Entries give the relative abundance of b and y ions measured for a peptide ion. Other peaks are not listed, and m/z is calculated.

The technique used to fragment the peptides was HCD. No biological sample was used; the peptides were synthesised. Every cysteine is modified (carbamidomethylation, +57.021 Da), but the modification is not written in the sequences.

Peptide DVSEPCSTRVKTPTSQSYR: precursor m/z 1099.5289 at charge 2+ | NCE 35
175.119,35.0 "y1"
215.103,11.0 "b2"
302.135,9.0 "b3"
338.182,5.0 "y2"
425.214,5.0 "y3"
553.273,3.0 "y4"
640.305,4.0 "y5"
661.862,3.0 "y11++"
712.386,8.0 "y12++"
755.902,4.0 "y13++"
838.405,21.0 "y7"
884.444,100.0 "y15++"
939.453,11.0 "y8"
948.965,3.0 "y16++"
992.481,4.0 "y17++"
1032.442,5.0 "b9"
1042.016,70.0 "y18++"
1067.548,12.0 "y9"
1166.616,9.0 "y10"
1259.605,3.0 "b11"

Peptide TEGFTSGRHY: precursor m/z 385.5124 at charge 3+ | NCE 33
182.081,27.0 "y1"
231.098,35.0 "b2"
266.635,4.0 "y4++"
310.151,33.0 "y5++"
319.140,29.0 "y2"
360.675,57.0 "y6++"
434.209,12.0 "y7++"
462.720,14.0 "y8++"
475.241,4.0 "y3"
527.241,2.0 "y9++"
532.263,45.0 "y4"
619.295,99.0 "y5"
720.342,100.0 "y6"
867.411,4.0 "y7"
924.432,4.0 "y8"

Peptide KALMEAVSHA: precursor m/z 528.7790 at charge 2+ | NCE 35
200.139,25.9 "b2"
227.114,100.0 "y2"
313.223,20.7 "b3"
314.146,96.5 "y3"
413.214,20.7 "y4"
444.264,10.3 "b4"
484.251,44.8 "y5"
573.307,8.6 "b5"
613.294,34.5 "y6"
644.344,12.1 "b6"
743.412,13.8 "b7"
744.334,41.4 "y7"
830.444,25.9 "b8"
857.419,44.8 "y8"
928.456,36.2 "y9"

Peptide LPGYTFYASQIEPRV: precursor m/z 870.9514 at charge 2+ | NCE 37
211.144,12.0 "b2"
268.166,23.0 "b3"
274.187,1.0 "y2"
371.240,100.0 "y3"
431.229,4.0 "b4"
500.283,10.0 "y4"
532.277,1.0 "b5"
613.367,9.0 "y5"
679.345,1.0 "b6"
741.425,9.0 "y6"
814.409,3.0 "y14++"
828.457,32.0 "y7"
899.495,51.0 "y8"
1062.558,55.0 "y9"
1128.536,2.0 "b10"
1209.626,42.0 "y10"
1310.674,42.0 "y11"
1473.737,7.0 "y12"
1530.759,25.0 "y13"
1627.812,4.0 "y14"

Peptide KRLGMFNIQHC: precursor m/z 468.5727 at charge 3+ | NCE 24
179.048,100.0 "y1"
222.587,1.0 "y3++"
279.129,18.0 "y4++"
285.203,4.0 "b2"
293.678,15.0 "b5++"
316.107,61.0 "y2"
336.150,13.0 "y5++"
367.213,46.0 "b6++"
398.287,1.0 "b3"
409.684,20.0 "y6++"
424.234,50.0 "b7++"
444.166,65.0 "y3"
455.309,5.0 "b4"
475.205,1.0 "y7++"
480.776,35.0 "b8++"
544.805,17.0 "b9++"
557.250,69.0 "y4"
560.257,1.0 "y9++"
586.349,22.0 "b5"
613.335,60.0 "b10++"
671.293,57.0 "y5"
733.418,15.0 "b6"
818.361,12.0 "y6"
847.461,13.0 "b7"
960.545,2.0 "b8"
1088.603,4.0 "b9"

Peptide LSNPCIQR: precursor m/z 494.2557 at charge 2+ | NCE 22
175.119,3.0 "y1"
201.123,15.0 "b2"
303.178,5.0 "y2"
315.166,13.0 "b3"
337.176,23.0 "y5++"
394.198,54.0 "y6++"
416.262,3.0 "y3"
437.714,6.0 "y7++"
572.250,1.0 "b5"
576.292,4.0 "y4"
673.345,100.0 "y5"
685.334,1.0 "b6"
787.388,32.0 "y6"
874.420,18.0 "y7"

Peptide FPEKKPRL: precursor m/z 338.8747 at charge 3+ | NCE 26
193.132,1.0 "y3++"
321.227,7.0 "y5++"
385.256,20.0 "y3"
385.748,5.0 "y6++"
434.274,100.0 "y7++"
513.351,10.0 "y4"
641.446,17.0 "y5"
770.488,8.0 "y6"

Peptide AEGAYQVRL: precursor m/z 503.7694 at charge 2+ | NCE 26
201.087,35.0 "b2"
258.108,16.0 "b3"
288.203,8.0 "y2"
329.146,8.0 "b4"
339.700,7.0 "y5++"
387.271,11.0 "y3"
403.730,3.0 "y7++"
438.222,2.0 "b8++"
468.251,2.0 "y8++"
492.209,2.0 "b5"
515.330,16.0 "y4"
678.393,38.0 "y5"
749.430,9.0 "y6"
806.452,100.0 "y7"
935.495,2.0 "y8"

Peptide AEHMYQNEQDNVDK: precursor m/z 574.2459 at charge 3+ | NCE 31
147.113,23.0 "y1"
201.087,2.0 "b2"
262.140,63.0 "y2"
316.628,3.0 "b5++"
338.146,56.0 "b3"
361.208,18.0 "y3"
380.658,10.0 "b6++"
437.679,3.0 "b7++"
469.186,59.0 "b4"
475.251,35.0 "y4"
502.201,20.0 "b8++"
590.278,100.0 "y5"
632.250,59.0 "b5"
718.337,84.0 "y6"
760.308,51.0 "b6"
847.379,39.0 "y7"
874.351,28.0 "b7"
961.422,30.0 "y8"
1003.394,14.0 "b8"